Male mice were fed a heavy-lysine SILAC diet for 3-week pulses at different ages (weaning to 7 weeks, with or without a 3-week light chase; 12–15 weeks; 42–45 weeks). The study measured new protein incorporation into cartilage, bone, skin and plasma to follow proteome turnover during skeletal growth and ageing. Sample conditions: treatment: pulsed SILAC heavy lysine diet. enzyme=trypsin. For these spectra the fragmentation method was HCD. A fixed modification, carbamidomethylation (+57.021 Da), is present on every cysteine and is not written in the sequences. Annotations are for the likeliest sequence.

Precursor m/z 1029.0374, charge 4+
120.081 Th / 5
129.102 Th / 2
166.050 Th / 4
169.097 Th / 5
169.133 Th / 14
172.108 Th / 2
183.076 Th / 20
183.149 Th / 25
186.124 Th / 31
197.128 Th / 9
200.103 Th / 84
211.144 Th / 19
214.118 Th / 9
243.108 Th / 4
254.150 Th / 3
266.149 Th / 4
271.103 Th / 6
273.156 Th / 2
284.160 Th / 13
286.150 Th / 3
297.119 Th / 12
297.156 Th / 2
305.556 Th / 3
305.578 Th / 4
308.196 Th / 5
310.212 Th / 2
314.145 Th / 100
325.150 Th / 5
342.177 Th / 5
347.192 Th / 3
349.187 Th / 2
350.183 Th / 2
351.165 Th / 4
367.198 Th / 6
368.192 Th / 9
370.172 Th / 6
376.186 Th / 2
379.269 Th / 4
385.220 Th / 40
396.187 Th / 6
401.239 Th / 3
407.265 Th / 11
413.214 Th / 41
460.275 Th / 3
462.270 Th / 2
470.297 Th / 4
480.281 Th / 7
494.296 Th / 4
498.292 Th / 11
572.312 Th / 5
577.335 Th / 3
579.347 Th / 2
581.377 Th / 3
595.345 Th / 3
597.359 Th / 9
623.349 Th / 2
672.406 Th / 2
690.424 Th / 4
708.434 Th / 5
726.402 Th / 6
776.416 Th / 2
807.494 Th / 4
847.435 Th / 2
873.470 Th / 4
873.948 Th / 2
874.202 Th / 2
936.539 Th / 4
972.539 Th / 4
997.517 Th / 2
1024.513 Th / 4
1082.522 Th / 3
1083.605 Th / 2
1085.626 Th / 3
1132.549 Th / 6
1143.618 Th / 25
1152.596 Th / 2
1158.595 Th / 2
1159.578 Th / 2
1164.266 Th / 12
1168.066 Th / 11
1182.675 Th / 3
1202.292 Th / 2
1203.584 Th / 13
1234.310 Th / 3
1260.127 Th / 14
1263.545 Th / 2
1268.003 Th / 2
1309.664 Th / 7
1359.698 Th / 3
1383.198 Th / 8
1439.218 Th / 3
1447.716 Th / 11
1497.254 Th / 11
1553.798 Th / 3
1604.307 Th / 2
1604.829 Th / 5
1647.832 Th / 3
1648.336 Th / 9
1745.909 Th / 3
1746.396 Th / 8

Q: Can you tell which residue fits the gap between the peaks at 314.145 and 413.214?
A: A residue mass of 99.068, that of valine (V), matches the observed gap of 99.069.

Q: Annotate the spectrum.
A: y3 +AEK 347.19, y4 +L 460.28, y7 +CNL 847.44, y10 +PAK 1143.62, y10^2+ 572.31, y12 +TD 1359.70, y18^2+ 1024.51, y20^2+ +TD 1132.55, y21^2+ +A 1168.07, y22^2+ +A 1203.58, y23^2+ +I 1260.13, y24^2+ +V 1309.66, y25^2+ +F 1383.20, y26^2+ +E 1447.72, y27^2+ +V 1497.25, y28^2+ +L 1553.80, y29^2+ +T 1604.31, y30^2+ +S 1647.83, y32^2+ +PV 1745.91, y32^3+ 1164.27, y34^3+ +PL 1234.31, b2 +AQ 200.10, b3 +N 314.15, b4 +V 413.21, b6 +PL 623.35, y1-H2O 129.10, b2-NH3 183.08, b3-NH3 297.12, b4-NH3 396.19, a2 172.11, a3 286.15, a4 385.22, int. PA 169.10, int. VP-CO 169.13, int. PL-CO 183.15, int. NV-CO 186.12, int. VP 197.13, int. PL 211.14, int. NV 214.12, int. QN 243.11, int. PVS-H2O 266.15, int. PVS 284.16, int. PLP 308.20, int. VPL 310.21, int. QNV 342.18, int. VEF 376.19, int. VSTL 401.24, int. VPLP 407.27, int. PLPVS 494.30, int. PVSTL 498.29, int. PLPVST 595.35, int. PVSTLV 597.36, F immonium 120.08, y30^2+ M+1 1648.34, y32^2+ M+1 1746.40

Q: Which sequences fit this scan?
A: AQNVPLPVSTLVEFVIAATDCTAKEVTDPAKCNLLAEK (almost certain)

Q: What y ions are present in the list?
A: y3, y4, y7, y10, y12, y18, y20, y21, y22, y23, y24, y25, y26, y27, y28, y29, y30, y32 and y34.

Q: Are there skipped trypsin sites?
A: missed=2; after K24 and K31.

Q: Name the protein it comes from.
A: Alpha-2-HS-glycoprotein (Ahsg, P29699), residues 188 to 225.

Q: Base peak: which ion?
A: The peak at m/z 314.145 belongs to b3, i.e. the first 3 residues (AQN), charge 1+.